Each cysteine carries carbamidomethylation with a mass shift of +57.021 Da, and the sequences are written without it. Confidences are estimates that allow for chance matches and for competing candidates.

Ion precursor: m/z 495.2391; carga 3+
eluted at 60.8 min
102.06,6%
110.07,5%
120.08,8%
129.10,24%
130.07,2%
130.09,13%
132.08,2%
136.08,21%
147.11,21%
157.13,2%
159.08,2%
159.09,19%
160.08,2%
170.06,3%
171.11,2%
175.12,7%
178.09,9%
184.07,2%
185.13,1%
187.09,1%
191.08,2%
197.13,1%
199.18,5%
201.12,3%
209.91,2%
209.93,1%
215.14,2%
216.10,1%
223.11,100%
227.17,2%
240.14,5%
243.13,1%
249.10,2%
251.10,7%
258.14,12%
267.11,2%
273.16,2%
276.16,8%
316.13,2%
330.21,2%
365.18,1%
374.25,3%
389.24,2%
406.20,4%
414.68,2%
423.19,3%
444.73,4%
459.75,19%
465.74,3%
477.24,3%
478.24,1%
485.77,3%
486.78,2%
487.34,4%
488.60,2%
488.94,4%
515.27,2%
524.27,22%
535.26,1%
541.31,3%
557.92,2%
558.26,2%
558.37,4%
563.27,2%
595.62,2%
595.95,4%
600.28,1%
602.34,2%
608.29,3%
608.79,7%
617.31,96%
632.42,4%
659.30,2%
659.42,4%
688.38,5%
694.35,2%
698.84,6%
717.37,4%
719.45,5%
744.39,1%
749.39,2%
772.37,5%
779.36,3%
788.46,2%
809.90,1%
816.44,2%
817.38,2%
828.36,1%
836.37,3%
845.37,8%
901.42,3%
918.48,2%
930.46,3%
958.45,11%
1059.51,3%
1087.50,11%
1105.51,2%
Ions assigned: 147.11 (y1+ +K); 276.16 (y2+ +E); 389.24 (y3+ +L); 918.48 (y8+); 459.75 (y8++); 524.27 (y9++ +E); 617.31 (y10++ +W); 698.84 (y11++ +Y); 251.10 (b2+ +SY); 129.10 (y1-H2O+); 130.09 (y1-NH3+); 258.14 (y2-H2O+); 515.27 (y9-H2O++); 608.79 (y10-NH3++); 223.11 (a2+); 157.13 (int. AL-CO); 185.13 (int. AL); 215.14 (int. LE-CO); 243.13 (int. LE); 316.13 (int. WE); 102.06 (immonium E); 136.08 (immonium Y); 159.09 (immonium W)
Suggested sequence: SYWEMRGNALEK (very high)
Mods: none | Formula: C65H98N18O20S | Theoretical neutral mass: 1482.6925 Da | Mass error: +2.0 ppm | Cleavages seen: 7 of 11 | Protein's organism: Homo sapiens | Residues whose order the peaks leave open: M5-A9

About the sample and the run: organism=Homo sapiens. Experimental condition: material: cultured breast cancer cells. The proteins had been digested by trypsin. Ions fragmented via HCD.